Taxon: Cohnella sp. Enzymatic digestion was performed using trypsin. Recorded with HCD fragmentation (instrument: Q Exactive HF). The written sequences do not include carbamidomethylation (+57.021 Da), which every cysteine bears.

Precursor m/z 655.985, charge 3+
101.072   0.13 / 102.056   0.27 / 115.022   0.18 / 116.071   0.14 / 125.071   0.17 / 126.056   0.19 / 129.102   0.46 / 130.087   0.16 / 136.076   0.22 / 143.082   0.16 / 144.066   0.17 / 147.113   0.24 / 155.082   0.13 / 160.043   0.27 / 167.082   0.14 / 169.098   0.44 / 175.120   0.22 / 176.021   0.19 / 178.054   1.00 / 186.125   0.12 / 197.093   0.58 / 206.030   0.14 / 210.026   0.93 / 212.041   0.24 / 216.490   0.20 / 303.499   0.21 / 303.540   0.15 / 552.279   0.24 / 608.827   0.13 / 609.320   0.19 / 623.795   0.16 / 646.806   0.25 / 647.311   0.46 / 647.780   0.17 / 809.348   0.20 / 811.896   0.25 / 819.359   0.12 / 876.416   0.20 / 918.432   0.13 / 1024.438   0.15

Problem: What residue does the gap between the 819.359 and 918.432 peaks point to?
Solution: Observed 99.073, residue mass 99.068, matched to valine (V).

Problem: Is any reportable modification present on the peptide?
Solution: The answer is yes: acetylation on the N-terminus.

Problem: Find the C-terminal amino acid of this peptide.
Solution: Arginine [R].

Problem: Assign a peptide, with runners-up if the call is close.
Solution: {"(+42.01)-TAEDQYIGKVNNTEEGR": "highly likely"}

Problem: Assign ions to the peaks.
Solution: 175.120 y1+; 819.359 y7+; 918.432 y8+; 552.279 y10++; 811.896 y14++; 876.416 y15++; 144.066 b1+; 197.093 b2-H2O+; 116.071 a1+; 101.072 Q immonium; 102.056 E immonium; 136.076 Y immonium

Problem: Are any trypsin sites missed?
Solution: Cleavage did not occur after K9; the total is 1.

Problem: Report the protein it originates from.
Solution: Phage tail sheath family protein (KB449_26455, A0ABT6TP64, Cohnella hashimotonis), residues 404 to 420.

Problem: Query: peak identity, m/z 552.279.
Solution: m/z: 552.279 | Ion: y10++ | Description: the last 10 residues (GKVNNTEEGR), charge 2+

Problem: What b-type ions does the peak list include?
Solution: b1.